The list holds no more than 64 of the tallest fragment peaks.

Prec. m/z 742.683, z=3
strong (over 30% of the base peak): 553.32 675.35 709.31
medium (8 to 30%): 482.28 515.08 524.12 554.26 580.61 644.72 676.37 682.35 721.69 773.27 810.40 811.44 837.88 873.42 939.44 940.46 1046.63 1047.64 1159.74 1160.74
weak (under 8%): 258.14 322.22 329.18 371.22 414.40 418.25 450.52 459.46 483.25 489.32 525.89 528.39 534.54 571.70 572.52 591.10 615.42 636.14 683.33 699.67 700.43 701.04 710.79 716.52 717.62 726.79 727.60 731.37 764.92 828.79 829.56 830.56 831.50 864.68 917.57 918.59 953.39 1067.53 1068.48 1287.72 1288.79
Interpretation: (+229.16)-ALNSTNSELQEAGEAC(+57.02)M(+15.99)R (confidence 0.99)
Mods: a TMT 6/10/11-plex tag on the N-terminus, carbamidomethylation on C16 and oxidation on M17
Share of listed intensity explained: 65%
Cleavages seen: 14 of 17
Protein: Transformation/transcription domain-associated protein (TRRAP, Q9Y4A5)
Location: 1393-1410
Protein's organism: Homo sapiens
Precursor neutral mass: 2225.027 Da
Peaks accounted for: 322.22 is y2 | 482.28 is y3 | 553.32 is y4 | 682.35 is y5 | 810.40 is y7 | 939.44 is y8 | 1067.53 is y9 | 534.54 is y9++ | 414.40 is b2 | 528.39 is b3 | 615.42 is b4 | 716.52 is b5 | 830.56 is b6 | 917.57 is b7 | 1046.63 is b8 | 524.12 is b8++ | 1159.74 is b9 | 580.61 is b9++ | 1287.72 is b10 | 644.72 is b10++ | 709.31 is b11++ | 773.27 is b13++ | 837.88 is b14++ | 873.42 is b15++ | 483.25 is y3 isotope | 554.26 is y4 isotope | 683.33 is y5 isotope | 717.62 is b5 isotope | 811.44 is y7 isotope | 831.50 is b6 isotope | 918.59 is b7 isotope

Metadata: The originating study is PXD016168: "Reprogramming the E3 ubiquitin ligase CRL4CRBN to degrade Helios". Species of origin: Homo sapiens. Conditions of this sample: run type: fraction series; strain: Jurkat; material: cells; health: T-cell acute lymphoblastic leukemia cell line; time: 4 hours; tmt channels: vehicle (DMSO) x3, ALV1 1 µM, ALV2 1 µM; fraction: 20. Cleavage enzyme: trypsin. The mass spectrometer used was Orbitrap Fusion Lumos, with CID as the fragmentation method. Low-resolution MS/MS; allow 0.5 m/z on fragment masses.